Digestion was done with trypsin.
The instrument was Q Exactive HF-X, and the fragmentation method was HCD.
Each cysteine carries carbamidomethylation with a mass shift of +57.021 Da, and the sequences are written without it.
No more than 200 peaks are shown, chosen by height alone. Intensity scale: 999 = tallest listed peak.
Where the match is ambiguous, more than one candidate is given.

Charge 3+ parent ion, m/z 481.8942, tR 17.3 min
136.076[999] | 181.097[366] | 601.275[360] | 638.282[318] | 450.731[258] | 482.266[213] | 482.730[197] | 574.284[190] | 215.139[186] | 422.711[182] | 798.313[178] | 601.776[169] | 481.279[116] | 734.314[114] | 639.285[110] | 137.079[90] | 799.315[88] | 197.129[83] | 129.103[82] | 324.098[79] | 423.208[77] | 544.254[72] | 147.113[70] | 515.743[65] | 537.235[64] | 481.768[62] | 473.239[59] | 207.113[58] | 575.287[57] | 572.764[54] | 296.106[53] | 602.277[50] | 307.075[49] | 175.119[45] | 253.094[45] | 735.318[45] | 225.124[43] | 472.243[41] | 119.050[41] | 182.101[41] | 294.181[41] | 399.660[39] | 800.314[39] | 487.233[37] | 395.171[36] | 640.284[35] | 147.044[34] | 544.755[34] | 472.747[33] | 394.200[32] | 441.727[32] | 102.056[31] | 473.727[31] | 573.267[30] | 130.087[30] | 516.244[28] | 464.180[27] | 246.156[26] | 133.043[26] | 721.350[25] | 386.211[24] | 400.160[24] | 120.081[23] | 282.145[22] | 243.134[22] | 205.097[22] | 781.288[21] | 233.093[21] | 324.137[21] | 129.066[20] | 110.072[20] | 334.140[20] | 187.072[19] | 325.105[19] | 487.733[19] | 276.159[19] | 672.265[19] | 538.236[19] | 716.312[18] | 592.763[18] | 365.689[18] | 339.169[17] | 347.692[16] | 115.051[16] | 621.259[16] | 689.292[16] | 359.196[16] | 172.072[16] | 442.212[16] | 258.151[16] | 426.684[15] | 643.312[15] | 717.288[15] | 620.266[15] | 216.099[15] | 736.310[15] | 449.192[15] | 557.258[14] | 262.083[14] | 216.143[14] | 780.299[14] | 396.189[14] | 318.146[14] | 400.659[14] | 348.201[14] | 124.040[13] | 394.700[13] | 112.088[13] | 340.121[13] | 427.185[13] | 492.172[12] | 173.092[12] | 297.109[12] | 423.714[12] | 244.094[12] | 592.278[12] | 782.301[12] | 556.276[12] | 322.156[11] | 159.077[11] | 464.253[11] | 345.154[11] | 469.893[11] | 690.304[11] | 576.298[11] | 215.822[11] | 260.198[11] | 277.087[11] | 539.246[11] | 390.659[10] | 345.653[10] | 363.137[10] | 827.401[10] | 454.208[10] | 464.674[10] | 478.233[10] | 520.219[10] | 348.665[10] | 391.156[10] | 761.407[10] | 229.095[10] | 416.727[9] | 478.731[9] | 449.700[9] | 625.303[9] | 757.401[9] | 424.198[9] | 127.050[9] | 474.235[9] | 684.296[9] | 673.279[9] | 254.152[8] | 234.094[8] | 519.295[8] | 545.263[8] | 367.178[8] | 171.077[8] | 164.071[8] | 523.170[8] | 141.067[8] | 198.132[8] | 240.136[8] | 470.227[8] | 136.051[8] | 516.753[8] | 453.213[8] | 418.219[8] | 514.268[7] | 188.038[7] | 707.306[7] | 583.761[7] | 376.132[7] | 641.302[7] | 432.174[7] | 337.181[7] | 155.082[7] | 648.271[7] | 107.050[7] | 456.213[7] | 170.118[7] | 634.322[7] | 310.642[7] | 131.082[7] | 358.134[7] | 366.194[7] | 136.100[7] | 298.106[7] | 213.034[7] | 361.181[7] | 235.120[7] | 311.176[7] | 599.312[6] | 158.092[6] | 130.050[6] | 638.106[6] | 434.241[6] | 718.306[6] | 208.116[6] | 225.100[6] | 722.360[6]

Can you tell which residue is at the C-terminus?
R (arginine).

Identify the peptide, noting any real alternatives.
* EIGGGGEGGGGGGGGGRR [99%]

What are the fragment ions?
m/z 102.056: a1
m/z 112.088: imm(R-NH3)
m/z 158.092: y1-NH3
m/z 172.072: internal GGG
m/z 175.119: y1
m/z 215.139: a2
m/z 216.143: a2 M+1
m/z 225.124: b2-H2O
m/z 229.095: internal GGGG
m/z 243.134: b2
m/z 244.094: internal GGE
m/z 282.145: b3-H2O
m/z 337.181: y8^2+
m/z 339.169: b4-H2O
m/z 365.689: y9^2+
m/z 366.194: y9^2+ M+1
m/z 394.200: y10^2+
m/z 394.700: y10^2+ M+1
m/z 396.189: b5-H2O
m/z 422.711: y11^2+
m/z 453.213: b6-H2O
m/z 487.233: y12^2+
m/z 487.733: y12^2+ M+1
m/z 515.743: y13^2+
m/z 516.244: y13^2+ M+1
m/z 544.254: y14^2+
m/z 544.755: y14^2+ M+1
m/z 572.764: y15^2+
m/z 573.267: y15^2+ M+1
m/z 592.763: y16-NH3^2+
m/z 601.275: y16^2+
m/z 601.776: y16^2+ M+1
m/z 602.277: y16^2+ M+2

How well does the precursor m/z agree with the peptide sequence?
With a calculated m/z of 481.8943, the error comes to -0.2 ppm.